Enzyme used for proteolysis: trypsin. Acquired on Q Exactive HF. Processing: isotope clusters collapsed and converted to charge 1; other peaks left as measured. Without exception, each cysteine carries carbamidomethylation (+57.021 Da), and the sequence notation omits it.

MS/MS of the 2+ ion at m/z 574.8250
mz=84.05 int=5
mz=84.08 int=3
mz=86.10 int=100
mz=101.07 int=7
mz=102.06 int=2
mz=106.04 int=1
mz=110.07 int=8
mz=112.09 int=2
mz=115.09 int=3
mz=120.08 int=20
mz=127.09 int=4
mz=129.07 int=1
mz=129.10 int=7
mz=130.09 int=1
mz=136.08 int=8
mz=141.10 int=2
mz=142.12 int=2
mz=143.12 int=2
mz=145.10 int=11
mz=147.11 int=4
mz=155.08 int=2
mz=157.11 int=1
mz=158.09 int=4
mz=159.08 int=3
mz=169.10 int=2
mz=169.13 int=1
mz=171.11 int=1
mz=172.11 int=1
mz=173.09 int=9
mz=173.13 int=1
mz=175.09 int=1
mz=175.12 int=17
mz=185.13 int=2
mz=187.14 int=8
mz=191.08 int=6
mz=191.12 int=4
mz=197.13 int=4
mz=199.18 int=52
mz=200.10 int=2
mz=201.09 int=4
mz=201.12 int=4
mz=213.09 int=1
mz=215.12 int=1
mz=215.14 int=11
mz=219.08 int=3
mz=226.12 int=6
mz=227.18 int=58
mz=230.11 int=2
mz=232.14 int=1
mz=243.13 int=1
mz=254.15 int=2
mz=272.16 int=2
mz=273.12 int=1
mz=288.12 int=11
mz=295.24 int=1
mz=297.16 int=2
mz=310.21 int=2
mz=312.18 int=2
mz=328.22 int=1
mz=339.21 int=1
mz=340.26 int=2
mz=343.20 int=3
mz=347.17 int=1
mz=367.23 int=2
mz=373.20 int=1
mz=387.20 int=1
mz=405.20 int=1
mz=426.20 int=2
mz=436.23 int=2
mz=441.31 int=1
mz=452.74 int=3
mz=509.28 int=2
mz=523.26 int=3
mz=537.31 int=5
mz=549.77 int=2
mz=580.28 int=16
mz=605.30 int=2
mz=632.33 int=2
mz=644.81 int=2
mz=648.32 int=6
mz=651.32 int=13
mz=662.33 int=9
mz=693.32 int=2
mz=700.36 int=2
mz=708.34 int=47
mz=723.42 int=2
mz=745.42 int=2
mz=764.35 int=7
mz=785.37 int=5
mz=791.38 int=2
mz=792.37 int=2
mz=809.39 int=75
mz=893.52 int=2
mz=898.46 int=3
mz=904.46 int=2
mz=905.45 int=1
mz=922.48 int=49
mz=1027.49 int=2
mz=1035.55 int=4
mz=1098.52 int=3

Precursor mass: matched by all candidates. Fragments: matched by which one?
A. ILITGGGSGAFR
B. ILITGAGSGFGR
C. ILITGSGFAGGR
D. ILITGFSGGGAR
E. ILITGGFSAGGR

Which one? B, ILITGAGSGFGR. The counts of b and y ions that match are 10 for A, 14 for B, 11 for C, 10 for D and 11 for E.

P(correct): 0.99
Explained peaks: 86.10 imm. L/I, 101.07 internal-GA-CO, 112.09 imm. R-NH3, 120.08 imm. F, 129.07 internal-GA, 157.11 y1-H2O, 158.09 y1-NH3, 159.08 internal-TG, 175.12 y1, 187.14 internal-IT-CO, 197.13 internal-IT-H2O, 199.18 a2, 215.14 internal-IT, 227.18 b2, 230.11 internal-TGA, 232.14 y2, 254.15 internal-ITG-H2O, 272.16 internal-ITG, 273.12 internal-GAGS, 310.21 internal-LIT-H2O, 328.22 internal-LIT, 340.26 b3, 343.20 internal-ITGA, 405.20 y9++, 436.23 y4, 441.31 b4, 452.74 y10-H2O++, 509.28 y11-H2O++, 523.26 y5, 580.28 y6, 651.32 y7, 708.34 y8, 791.38 y9-H2O, 792.37 y9-NH3, 809.39 y9, 904.46 y10-H2O, 905.45 y10-NH3, 922.48 y10, 1035.55 y11